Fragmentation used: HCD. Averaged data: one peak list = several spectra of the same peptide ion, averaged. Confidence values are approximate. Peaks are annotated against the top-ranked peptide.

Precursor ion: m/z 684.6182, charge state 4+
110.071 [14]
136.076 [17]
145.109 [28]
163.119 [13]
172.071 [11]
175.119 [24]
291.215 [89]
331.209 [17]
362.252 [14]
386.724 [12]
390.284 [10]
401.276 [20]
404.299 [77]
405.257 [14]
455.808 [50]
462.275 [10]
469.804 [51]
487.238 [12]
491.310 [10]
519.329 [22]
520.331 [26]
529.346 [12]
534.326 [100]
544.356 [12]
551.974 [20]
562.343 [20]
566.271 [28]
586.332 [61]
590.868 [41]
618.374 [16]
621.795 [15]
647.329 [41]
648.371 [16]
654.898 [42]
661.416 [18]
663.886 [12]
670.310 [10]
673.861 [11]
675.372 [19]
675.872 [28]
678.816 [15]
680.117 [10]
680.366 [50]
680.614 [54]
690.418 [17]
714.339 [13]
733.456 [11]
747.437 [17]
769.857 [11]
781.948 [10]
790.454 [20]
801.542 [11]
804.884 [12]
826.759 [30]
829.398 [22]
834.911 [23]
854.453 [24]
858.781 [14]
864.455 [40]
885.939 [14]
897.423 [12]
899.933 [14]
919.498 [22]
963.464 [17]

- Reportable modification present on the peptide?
  Yes, it is modified: an iTRAQ 4-plex tag on the N-terminus, an iTRAQ 4-plex tag on K5, carbamidomethylation on C12 and an iTRAQ 4-plex tag on K17.

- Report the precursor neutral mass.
  2734.444 Da = 4 × (m/z − 1.00728).

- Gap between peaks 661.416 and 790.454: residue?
  The match is glutamate (E): gap 129.038, residue mass 129.043.

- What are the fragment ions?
  - y1 +R, 175.119
- y3 +K(+144.10)D, 562.343
- y4 +V, 661.416
- y4^2, 331.209
- y5 +E, 790.454
- y6 +E, 919.498
- y8^2 +C(+57.02)Y, 621.795
- y9^2 +N, 678.816
- y10^2 +A, 714.339
- y12^2 +LQ, 834.911
- y18^3, 826.759
- b4, 529.346
- b5 +K(+144.10), 801.542
- b5^2, 401.276
- b6^2 +H, 469.804
- b7^2 +E, 534.326
- b8^2 +L, 590.868
- b9^2 +Q, 654.898
- b10^2 +A, 690.418
- b11^2 +N, 747.437
- b12^3 +C(+57.02), 551.974
- b18^3, 854.453
- y5-18^2, 386.724
- y9-17^2, 670.310
- y11-17^2, 769.857
- p-18^4, 680.117
- p-17^4, 680.366
- TGIK(+144.10) internal, 544.356
- immonium H, 110.071
- immonium Y, 136.076
- intact tag, 145.109
- p-17^4 13C, 680.614

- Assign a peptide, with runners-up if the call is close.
  - (+144.10)-LTGIK(+144.10)HELQANC(+57.02)YEEVK(+144.10)DR [0.99]